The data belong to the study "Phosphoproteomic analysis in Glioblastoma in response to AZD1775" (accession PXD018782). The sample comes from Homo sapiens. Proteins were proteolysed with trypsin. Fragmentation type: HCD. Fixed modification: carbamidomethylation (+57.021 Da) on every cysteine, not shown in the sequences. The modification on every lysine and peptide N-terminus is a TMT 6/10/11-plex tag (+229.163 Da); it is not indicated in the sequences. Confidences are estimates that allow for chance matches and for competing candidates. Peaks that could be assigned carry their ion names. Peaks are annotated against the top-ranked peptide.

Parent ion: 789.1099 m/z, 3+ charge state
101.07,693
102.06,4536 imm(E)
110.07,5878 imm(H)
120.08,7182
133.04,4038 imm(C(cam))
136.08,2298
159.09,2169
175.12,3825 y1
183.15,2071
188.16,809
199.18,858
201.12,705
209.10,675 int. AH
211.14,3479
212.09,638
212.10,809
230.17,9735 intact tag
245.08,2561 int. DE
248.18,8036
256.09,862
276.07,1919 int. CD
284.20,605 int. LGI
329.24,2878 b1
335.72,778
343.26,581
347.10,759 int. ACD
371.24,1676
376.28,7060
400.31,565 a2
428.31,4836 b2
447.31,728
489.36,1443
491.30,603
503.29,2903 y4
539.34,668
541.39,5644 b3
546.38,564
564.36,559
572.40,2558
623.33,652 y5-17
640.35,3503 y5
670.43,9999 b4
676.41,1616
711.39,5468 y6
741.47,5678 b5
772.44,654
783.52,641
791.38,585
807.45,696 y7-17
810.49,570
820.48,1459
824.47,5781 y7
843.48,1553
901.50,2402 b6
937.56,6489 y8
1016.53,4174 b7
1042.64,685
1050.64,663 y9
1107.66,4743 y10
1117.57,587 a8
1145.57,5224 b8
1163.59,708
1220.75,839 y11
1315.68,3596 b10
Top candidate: VVIEACDELGIILAHTNLR
How sure: 99%
Could also be: n/a
Mods: only the fixed ones | Elemental formula: C101[13C]4H178N27[15N]O31S | Calculated mass: 2364.3038 Da | Mass error: +1.7 ppm | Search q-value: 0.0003 | Organism: Homo sapiens | Order taken from the database: T16-L18